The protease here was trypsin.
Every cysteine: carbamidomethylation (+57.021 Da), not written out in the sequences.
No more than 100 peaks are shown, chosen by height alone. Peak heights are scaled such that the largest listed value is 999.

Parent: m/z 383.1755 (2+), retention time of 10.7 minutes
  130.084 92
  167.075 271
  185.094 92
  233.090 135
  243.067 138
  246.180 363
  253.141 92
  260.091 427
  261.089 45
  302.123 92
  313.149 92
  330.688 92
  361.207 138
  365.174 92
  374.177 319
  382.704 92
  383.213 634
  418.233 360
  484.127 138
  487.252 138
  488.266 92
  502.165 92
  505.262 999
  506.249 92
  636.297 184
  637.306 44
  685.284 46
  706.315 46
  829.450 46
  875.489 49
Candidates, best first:
- EMSGDVK	99%
Elemental formula: C30H52N8O13S
Mass error: -1.3 ppm
Share of listed intensity explained: 60%
Bond coverage: 5 of 6
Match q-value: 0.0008
Neutral mass: 764.336 Da
Fragment ions: 246.180 y(2); 361.207 y(3); 418.233 y(4); 505.262 y(5); 636.297 y(6); 261.089 b(2); 130.084 y(1)-NH3; 487.252 y(5)-H2O; 502.165 b(5)-H2O; 233.090 a(2); 374.177 prec-H2O^2+; 260.091 int SGD; 637.306 y(6) isotope